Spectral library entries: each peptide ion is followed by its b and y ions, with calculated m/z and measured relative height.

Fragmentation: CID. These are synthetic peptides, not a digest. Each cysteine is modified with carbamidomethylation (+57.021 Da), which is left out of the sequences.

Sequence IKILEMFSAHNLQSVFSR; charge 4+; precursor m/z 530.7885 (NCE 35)
• 175.1190 | 0.01 [y1]
• 205.1133 | 0.04 [y3++]
• 242.1863 | 0.04 [b2]
• 254.6475 | 0.06 [y4++]
• 262.1510 | 0.08 [y2]
• 298.1635 | 0.06 [y5++]
• 299.2021 | 0.02 [b5++]
• 355.2704 | 0.01 [b3]
• 362.1928 | 0.02 [y6++]
• 363.1930 | 0.01 [y9+++]
• 364.7224 | 0.05 [b6++]
• 386.8720 | 0.01 [y10+++]
• 390.8828 | 0.01 [b10+++]
• 409.2194 | 1.00 [y3]
• 415.8827 | 0.04 [y11+++]
• 418.7349 | 0.02 [y7++]
• 438.2566 | 0.17 [b7++]
• 464.9055 | 0.14 [y12+++]
• 466.5918 | 0.09 [b12+++]
• 468.3544 | 0.03 [b4]
• 481.7726 | 0.04 [b8++]
• 508.2878 | 0.23 [y4]
• 508.5856 | 0.23 [y13+++]
• 517.2912 | 0.28 [b9++]
• 538.2887 | 0.19 [b14+++]
• 544.2858 | 0.01 [y9++]
• 551.5999 | 0.02 [y14+++]
• 579.8044 | 0.04 [y10++]
• 585.8206 | 0.02 [b10++]
• 589.2945 | 0.01 [y15+++]
• 595.3198 | 0.39 [y5]
• 597.3970 | 0.08 [b5]
• 620.3343 | 0.04 [b16+++]
• 623.3204 | 0.29 [y11++]
• 626.9892 | 0.04 [y16+++]
• 642.8421 | 0.07 [b11++]
• 649.3450 | 0.02 [b17+++]
• 669.6876 | 0.03 [y17+++]
• 696.8546 | 0.10 [y12++]
• 699.3841 | 0.21 [b12++]
• 723.3784 | 0.02 [y6]
• 728.4375 | 0.06 [b6]
• 762.3748 | 0.04 [y13++]
• 763.4134 | 0.24 [b13++]
• 806.9294 | 0.38 [b14++]
• 826.8961 | 0.01 [y14++]
• 836.4625 | 0.01 [y7]
• 856.4636 | 0.08 [b15++]
• 875.5059 | 0.02 [b7]
• 883.4382 | 0.01 [y15++]
• 950.5054 | 0.01 [y8]
• 962.5380 | 0.01 [b8]
• 973.5139 | 0.01 [b17++]
• 1033.5751 | 0.01 [b9]
• 1158.6014 | 0.01 [y10]
• 1170.6340 | 0.01 [b10]

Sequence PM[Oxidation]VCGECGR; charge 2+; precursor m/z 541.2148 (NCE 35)
• 175.1190 | 0.01 [y1]
• 232.1404 | 0.04 [y2]
• 245.0954 | 0.41 [b2]
• 261.1105 | 0.01 [y4++]
• 344.1638 | 0.16 [b3]
• 369.6365 | 0.02 [y6++]
• 392.1711 | 0.23 [y3]
• 419.1707 | 0.04 [y7++]
• 492.6884 | 0.17 [y8++]
• 504.1945 | 0.10 [b4]
• 521.2137 | 0.08 [y4]
• 561.2159 | 0.02 [b5]
• 578.2351 | 0.33 [y5]
• 690.2585 | 0.10 [b6]
• 738.2657 | 0.63 [y6]
• 837.3342 | 1.00 [y7]
• 850.2892 | 0.02 [b7]
• 907.3107 | 0.01 [b8]
• 984.3696 | 0.09 [y8]

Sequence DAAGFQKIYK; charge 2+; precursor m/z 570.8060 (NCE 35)
• 187.0713 | 0.12 [b2]
• 258.1085 | 0.06 [b3]
• 310.1761 | 0.24 [y2]
• 315.1299 | 0.06 [b4]
• 340.2105 | 0.01 [y5++]
• 413.7447 | 0.04 [y6++]
• 416.2216 | 0.01 [b8++]
• 423.2602 | 0.10 [y3]
• 442.2554 | 0.35 [y7++]
• 462.1983 | 0.05 [b5]
• 477.7740 | 1.00 [y8++]
• 513.2925 | 0.76 [y9++]
• 551.3552 | 0.09 [y4]
• 590.2569 | 0.04 [b6]
• 679.4138 | 0.17 [y5]
• 718.3519 | 0.05 [b7]
• 826.4822 | 0.17 [y6]
• 831.4359 | 0.33 [b8]
• 883.5036 | 0.41 [y7]
• 954.5407 | 0.14 [y8]
• 994.4993 | 0.22 [b9]
• 1025.5779 | 0.01 [y9]

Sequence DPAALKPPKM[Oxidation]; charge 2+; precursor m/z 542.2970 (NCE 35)
• 166.0532 | 0.02 [y1]
• 213.0870 | 0.04 [b2]
• 284.1241 | 0.16 [b3]
• 294.1482 | 0.01 [y2]
• 308.6780 | 0.01 [y5++]
• 347.2001 | 0.01 [b7++]
• 355.1612 | 0.23 [b4]
• 365.2200 | 0.01 [y6++]
• 391.2010 | 0.01 [y3]
• 395.7265 | 0.01 [b8++]
• 400.7386 | 0.02 [y7++]
• 436.2571 | 0.06 [y8++]
• 459.7740 | 0.02 [b9++]
• 468.2453 | 0.24 [b5]
• 484.7835 | 1.00 [y9++]
• 488.2537 | 0.33 [y4]
• 596.3402 | 0.05 [b6]
• 616.3487 | 0.29 [y5]
• 693.3930 | 0.01 [b7]
• 729.4327 | 0.38 [y6]
• 790.4457 | 0.01 [b8]
• 800.4698 | 0.19 [y7]
• 871.5070 | 0.06 [y8]
• 918.5407 | 0.06 [b9]
• 968.5598 | 0.01 [y9]

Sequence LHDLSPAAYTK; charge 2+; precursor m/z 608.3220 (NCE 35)
• 248.1605 | 0.02 [y2]
• 251.1503 | 0.40 [b2]
• 277.1526 | 0.01 [y5++]
• 332.1767 | 0.01 [b6++]
• 366.1772 | 0.17 [b3]
• 367.6952 | 0.01 [b7++]
• 369.1951 | 0.01 [y7++]
• 403.2138 | 0.01 [b8++]
• 411.2238 | 0.05 [y3]
• 425.7371 | 0.01 [y8++]
• 479.2613 | 0.11 [b4]
• 482.2609 | 0.02 [y4]
• 483.2505 | 0.01 [y9++]
• 484.7455 | 0.01 [b9++]
• 535.2693 | 0.02 [b10++]
• 551.7800 | 0.49 [y10++]
• 566.2933 | 0.11 [b5]
• 650.3508 | 0.19 [y6]
• 663.3461 | 0.01 [b6]
• 734.3832 | 0.01 [b7]
• 737.3828 | 0.24 [y7]
• 805.4203 | 0.05 [b8]
• 850.4669 | 0.25 [y8]
• 965.4938 | 1.00 [y9]
• 968.4836 | 0.05 [b9]
• 1069.5312 | 0.03 [b10]
• 1102.5527 | 0.01 [y10]

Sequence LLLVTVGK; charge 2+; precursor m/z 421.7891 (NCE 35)
• 147.1128 | 0.01 [y1]
• 204.1343 | 0.01 [y2]
• 227.1754 | 0.40 [b2]
• 252.1630 | 0.01 [y5++]
• 303.2027 | 0.01 [y3]
• 308.7050 | 0.02 [y6++]
• 340.2595 | 0.07 [b3]
• 365.2471 | 0.01 [y7++]
• 404.2504 | 0.07 [y4]
• 439.3279 | 0.02 [b4]
• 503.3188 | 0.16 [y5]
• 540.3755 | 0.01 [b5]
• 616.4028 | 1.00 [y6]
• 639.4440 | 0.01 [b6]
• 696.4655 | 0.01 [b7]
• 729.4869 | 0.05 [y7]

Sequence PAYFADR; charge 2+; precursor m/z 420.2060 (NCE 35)
• 169.0972 | 0.30 [b2]
• 175.1190 | 0.07 [y1]
• 290.1459 | 0.02 [y2]
• 332.1605 | 0.17 [b3]
• 336.1610 | 0.01 [y5++]
• 361.1830 | 0.14 [y3]
• 479.2289 | 0.05 [b4]
• 508.2514 | 0.35 [y4]
• 550.2660 | 0.02 [b5]
• 665.2930 | 0.08 [b6]
• 671.3148 | 1.00 [y5]
• 742.3519 | 0.23 [y6]

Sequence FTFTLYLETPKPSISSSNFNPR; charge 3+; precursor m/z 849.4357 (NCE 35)
• 249.1234 | 0.01 [b2]
• 272.1717 | 0.03 [y2]
• 324.1666 | 0.01 [y5++]
• 386.2146 | 0.04 [y3]
• 396.1918 | 0.01 [b3]
• 411.1987 | 0.01 [y7++]
• 454.7147 | 0.02 [y8++]
• 497.2395 | 0.03 [b4]
• 511.2567 | 0.01 [y9++]
• 533.2831 | 0.09 [y4]
• 603.2991 | 0.12 [y11++]
• 610.3235 | 0.08 [b5]
• 647.3260 | 0.08 [y5]
• 667.3466 | 0.05 [y12++]
• 671.3581 | 0.01 [b11++]
• 715.8730 | 0.52 [y13++]
• 734.3580 | 0.12 [y6]
• 763.4005 | 0.01 [b13++]
• 766.3968 | 0.62 [y14++]
• 773.3868 | 0.09 [b6]
• 819.9425 | 0.08 [b14++]
• 821.3900 | 0.16 [y7]
• 830.9181 | 0.21 [y15++]
• 863.4586 | 0.03 [b15++]
• 886.4709 | 0.05 [b7]
• 887.4601 | 0.49 [y16++]
• 906.9745 | 0.03 [b16++]
• 908.4221 | 0.19 [y8]
• 968.9918 | 1.00 [y17++]
• 1015.5135 | 0.11 [b8]
• 1021.5061 | 0.02 [y9]
• 1076.0576 | 0.22 [y19++]
• 1081.0463 | 0.08 [b19++]
• 1108.5382 | 0.01 [y10]
• 1116.5612 | 0.08 [b9]
• 1200.1157 | 0.04 [y21++]
• 1205.5909 | 0.09 [y11]
• 1213.6140 | 0.01 [b10]
• 1333.6859 | 0.01 [y12]
• 1341.7089 | 0.03 [b11]
• 1430.7386 | 0.01 [y13]
• 1525.7937 | 0.01 [b13]
• 1531.7864 | 0.01 [y14]
• 1638.8778 | 0.02 [b14]
• 1725.9098 | 0.01 [b15]
• 1812.9418 | 0.01 [b16]
• 1899.9739 | 0.01 [b17]
• 1936.9763 | 0.01 [y17]

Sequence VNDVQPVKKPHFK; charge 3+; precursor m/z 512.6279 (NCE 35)
• 147.1128 | 0.01 [y1]
• 214.1186 | 0.07 [b2]
• 216.1237 | 0.01 [y3++]
• 264.6501 | 0.01 [y4++]
• 294.1812 | 0.01 [y2]
• 329.1456 | 0.06 [b3]
• 392.7451 | 0.01 [y6++]
• 428.2140 | 0.01 [b4]
• 431.2401 | 0.01 [y3]
• 442.2793 | 0.01 [y7++]
• 490.8056 | 0.06 [y8++]
• 504.7955 | 0.02 [b9++]
• 528.2929 | 0.02 [y4]
• 553.3218 | 0.01 [b10++]
• 554.8349 | 0.05 [y9++]
• 556.2725 | 0.01 [b5]
• 604.3691 | 0.21 [y10++]
• 621.8513 | 0.01 [b11++]
• 653.3253 | 0.15 [b6]
• 656.3879 | 0.01 [y5]
• 661.8826 | 1.00 [y11++]
• 695.3855 | 0.02 [b12++]
• 718.9041 | 0.62 [y12++]
• 752.3937 | 0.01 [b7]
• 784.4828 | 0.01 [y6]
• 880.4887 | 0.01 [b8]
• 883.5512 | 0.01 [y7]
• 980.6040 | 0.01 [y8]
• 1008.5837 | 0.01 [b9]
• 1105.6365 | 0.01 [b10]
• 1108.6626 | 0.01 [y9]